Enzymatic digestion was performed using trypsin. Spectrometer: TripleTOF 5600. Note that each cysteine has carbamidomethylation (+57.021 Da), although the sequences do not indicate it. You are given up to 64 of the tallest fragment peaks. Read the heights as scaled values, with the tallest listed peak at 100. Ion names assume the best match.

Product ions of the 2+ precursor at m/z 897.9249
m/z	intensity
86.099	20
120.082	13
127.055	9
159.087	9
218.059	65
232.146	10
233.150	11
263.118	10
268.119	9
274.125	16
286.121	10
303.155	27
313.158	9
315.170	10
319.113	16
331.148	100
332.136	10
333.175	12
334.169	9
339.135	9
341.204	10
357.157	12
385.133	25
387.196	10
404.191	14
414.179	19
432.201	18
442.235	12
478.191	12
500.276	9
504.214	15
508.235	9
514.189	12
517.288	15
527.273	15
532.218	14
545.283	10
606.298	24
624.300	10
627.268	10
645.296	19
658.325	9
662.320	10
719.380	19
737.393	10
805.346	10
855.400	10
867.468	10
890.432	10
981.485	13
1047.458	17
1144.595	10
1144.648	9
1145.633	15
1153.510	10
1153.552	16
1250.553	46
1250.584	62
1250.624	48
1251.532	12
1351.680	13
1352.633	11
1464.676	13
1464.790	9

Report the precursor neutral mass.
The m/z less the proton mass (1.00728), all multiplied by 2, is 1793.835 Da.

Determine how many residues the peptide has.
Residue count: 16.

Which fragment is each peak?
86.099 → imm(L/I)
120.082 → imm(F)
218.059 → b2
303.155 → a3
315.170 → y3-H2O
331.148 → b3
333.175 → y3
517.288 → a5
527.273 → b5-H2O
545.283 → b5
606.298 → y5
645.296 → internal PGDDFL
719.380 → y6
981.485 → y8
1153.510 → y10
1250.584 → y11
1464.676 → y13

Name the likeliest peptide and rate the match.
1) CGILTPGDDFLCLEGK: 98%